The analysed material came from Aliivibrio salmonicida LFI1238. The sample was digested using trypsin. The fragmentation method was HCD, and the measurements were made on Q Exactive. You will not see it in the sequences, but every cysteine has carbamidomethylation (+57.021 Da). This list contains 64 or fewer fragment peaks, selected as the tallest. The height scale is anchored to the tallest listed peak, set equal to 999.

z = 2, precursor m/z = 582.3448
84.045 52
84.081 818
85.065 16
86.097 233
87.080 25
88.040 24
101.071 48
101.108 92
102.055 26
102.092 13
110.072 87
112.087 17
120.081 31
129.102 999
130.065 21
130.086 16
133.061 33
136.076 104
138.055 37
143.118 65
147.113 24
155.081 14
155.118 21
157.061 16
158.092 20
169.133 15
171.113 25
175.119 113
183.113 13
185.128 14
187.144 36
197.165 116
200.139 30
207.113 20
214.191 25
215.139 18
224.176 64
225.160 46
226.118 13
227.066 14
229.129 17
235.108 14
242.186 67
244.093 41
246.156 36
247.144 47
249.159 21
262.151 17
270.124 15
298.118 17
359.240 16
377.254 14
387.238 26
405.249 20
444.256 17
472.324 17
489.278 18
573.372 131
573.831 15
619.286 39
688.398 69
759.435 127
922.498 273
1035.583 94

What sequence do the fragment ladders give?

The precursor at m/z 582.3448, charge 2+, has a neutral mass of 1162.675 Da.

y ions: C-terminus first, starting mass water plus a proton (19.018):
y1 175.119: +156.101 = R
y2 246.156: +71.037 = A
y3 359.240: +113.084 = L/I
y4 472.324: +113.084 = L/I
y5 573.372: +101.048 = T
y6 688.398: +115.026 = D
y7 759.435: +71.037 = A
y8 922.498: +163.063 = Y
y9 1035.583: +113.085 = L/I
Taking the last y ion from MH+ leaves 128.10 = K

b series, N-terminal residue first, counted from a proton (1.007):
b2 242.186: +241.179 = a gap (could be K + L/I, in either order)
b3 405.249: +163.063 = Y

Record: peptide KLYADTLIAR, matched; mass 1162.671 Da, calculated. The mass differences alone cannot distinguish L from I.

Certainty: 0.99
Ion assignments:
175.12: y1 +R
246.16: y2 +A
359.24: y3 +I
472.32: y4 +L
573.37: y5 +T
688.40: y6 +D
759.44: y7 +A
922.50: y8 +Y
1035.58: y9 +L
242.19: b2 +KL
405.25: b3 +Y
158.09: y1-NH3
229.13: y2-NH3
224.18: b2-H2O
225.16: b2-NH3
387.24: b3-H2O
101.11: a1
214.19: a2
377.25: a3
573.83: prec-NH3++
84.08: Imm-K-NH3
86.10: Imm-L/I
88.04: Imm-D
112.09: Imm-R-NH3
136.08: Imm-Y